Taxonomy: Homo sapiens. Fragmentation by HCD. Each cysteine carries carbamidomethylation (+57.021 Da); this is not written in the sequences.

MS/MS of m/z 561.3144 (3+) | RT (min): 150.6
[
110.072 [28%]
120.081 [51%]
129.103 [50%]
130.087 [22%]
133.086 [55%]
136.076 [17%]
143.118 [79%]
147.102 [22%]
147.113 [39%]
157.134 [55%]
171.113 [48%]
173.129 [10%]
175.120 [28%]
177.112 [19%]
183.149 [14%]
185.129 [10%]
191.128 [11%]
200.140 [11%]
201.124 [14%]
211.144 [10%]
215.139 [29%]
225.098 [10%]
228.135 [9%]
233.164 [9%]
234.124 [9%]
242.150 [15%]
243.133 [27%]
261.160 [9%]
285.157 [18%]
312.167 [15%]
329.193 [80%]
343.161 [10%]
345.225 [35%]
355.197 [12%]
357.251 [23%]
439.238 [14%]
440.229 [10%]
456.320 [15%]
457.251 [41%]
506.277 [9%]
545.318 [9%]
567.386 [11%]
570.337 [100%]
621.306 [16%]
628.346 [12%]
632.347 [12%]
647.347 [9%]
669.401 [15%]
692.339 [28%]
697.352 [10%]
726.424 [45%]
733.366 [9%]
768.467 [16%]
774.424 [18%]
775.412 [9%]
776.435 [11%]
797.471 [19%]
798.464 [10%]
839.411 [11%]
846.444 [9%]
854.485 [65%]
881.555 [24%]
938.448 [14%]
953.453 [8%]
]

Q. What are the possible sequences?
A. AVTTIDNIGAGVIQPGR [0.99]

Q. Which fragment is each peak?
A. 143.118 [a2] | 171.113 [b2] | 175.120 [y1] | 228.135 [internal-AGV] | 242.150 [internal-IGA] | 285.157 [internal-NIG] | 312.167 [y3-NH3] | 329.193 [y3] | 343.161 [internal-IDN] | 355.197 [b4-H2O] | 439.238 [y4-H2O] | 440.229 [y4-NH3] | 457.251 [y4] | 570.337 [y5] | 669.401 [y6] | 697.352 [b7-H2O] | 726.424 [y7] | 797.471 [y8] | 854.485 [y9]

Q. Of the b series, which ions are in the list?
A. b2.